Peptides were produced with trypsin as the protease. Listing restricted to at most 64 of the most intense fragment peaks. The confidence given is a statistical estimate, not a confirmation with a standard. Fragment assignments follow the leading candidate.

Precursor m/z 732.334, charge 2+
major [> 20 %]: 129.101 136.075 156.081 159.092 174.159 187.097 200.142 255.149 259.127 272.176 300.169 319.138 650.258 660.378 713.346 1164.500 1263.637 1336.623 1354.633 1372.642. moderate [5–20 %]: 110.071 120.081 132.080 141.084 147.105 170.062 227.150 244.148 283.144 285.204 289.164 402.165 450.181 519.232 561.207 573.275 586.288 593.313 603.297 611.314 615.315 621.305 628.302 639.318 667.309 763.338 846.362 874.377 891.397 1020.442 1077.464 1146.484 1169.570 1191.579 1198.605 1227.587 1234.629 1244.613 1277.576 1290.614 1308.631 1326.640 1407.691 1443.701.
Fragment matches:
m/z 319.138: y2
m/z 450.181: y3
m/z 650.258: y5
m/z 763.338: y6
m/z 891.397: y7
m/z 1020.442: y8
m/z 1077.464: y9
m/z 1164.500: y10
m/z 1277.576: y11
m/z 300.169: b2
m/z 573.275: b5
m/z 561.207: y4-H2O
m/z 874.377: y7-NH3
m/z 1146.484: y10-H2O
m/z 272.176: a2
m/z 110.071: imm. H
m/z 136.075: imm. Y
m/z 159.092: imm. W
Assignment: WLSGEQLAEMYH
Certainty: 99%
Competing matches: n/a
Mods: none
Formula: C66H94N16O20S
Theoretical neutral mass: 1462.6551 Da
Share of listed intensity explained: 34%
Termini: one end was not made by the enzyme